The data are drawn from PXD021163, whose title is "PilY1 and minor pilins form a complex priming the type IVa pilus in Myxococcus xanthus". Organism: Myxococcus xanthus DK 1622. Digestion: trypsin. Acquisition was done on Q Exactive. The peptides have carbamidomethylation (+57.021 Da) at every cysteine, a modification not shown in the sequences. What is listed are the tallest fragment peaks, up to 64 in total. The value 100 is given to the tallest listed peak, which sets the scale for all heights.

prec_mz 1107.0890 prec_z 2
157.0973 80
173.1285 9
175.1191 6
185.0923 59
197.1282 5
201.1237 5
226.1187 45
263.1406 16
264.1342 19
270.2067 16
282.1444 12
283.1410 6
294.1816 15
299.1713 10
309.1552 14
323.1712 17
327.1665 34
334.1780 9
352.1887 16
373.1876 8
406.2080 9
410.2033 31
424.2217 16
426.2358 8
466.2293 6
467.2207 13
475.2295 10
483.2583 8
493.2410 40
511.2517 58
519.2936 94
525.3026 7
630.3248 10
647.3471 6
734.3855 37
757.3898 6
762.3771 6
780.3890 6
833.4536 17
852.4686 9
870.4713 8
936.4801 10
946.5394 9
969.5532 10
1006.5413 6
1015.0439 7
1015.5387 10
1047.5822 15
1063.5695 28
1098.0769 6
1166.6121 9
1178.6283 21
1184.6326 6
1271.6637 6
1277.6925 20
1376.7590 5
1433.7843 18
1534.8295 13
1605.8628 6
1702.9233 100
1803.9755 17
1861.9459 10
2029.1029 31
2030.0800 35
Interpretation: SPPQTPATGVVMTLVSQPQFK (99%)
Modifications: none
Elemental formula: C99H161N25O30S
Calculated monoisotopic mass: 2212.1562 Da
Mass error: +3.3 ppm
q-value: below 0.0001
Protein: OsmC/Ohr family protein (MXAN_2740, Q1D8R6)
Protein positions: 2-22
Order not fixed by the main ion series: P18-Q19, F20-K21
Annotated peaks: 157.0973: a2, 185.0923: b2, 226.1187: internal-PQ, 264.1342: b3-H2O, 282.1444: b3, 294.1816: y2, 309.1552: internal-PQT-H2O, 323.1712: internal-PPQ, 327.1665: internal-PQT, 373.1876: internal-PQF, 410.2033: b4, 424.2217: internal-PPQT, 426.2358: internal-PATGV, 483.2583: a5, 493.2410: b5-H2O, 511.2517: b5, 519.2936: y4, 525.3026: internal-PATGVV, 630.3248: y5-NH3, 647.3471: y5, 734.3855: y6, 762.3771: b8-H2O, 780.3890: b8, 833.4536: y7, 936.4801: b10, 946.5394: y8, 1015.0439: y19++, 1015.5387: y19++ isotope, 1047.5822: y9, 1063.5695: y20++, 1098.0769: precursor-H2O++, 1178.6283: y10, 1277.6925: y11, 1376.7590: y12, 1433.7843: y13, 1534.8295: y14, 1605.8628: y15, 1702.9233: y16, 1803.9755: y17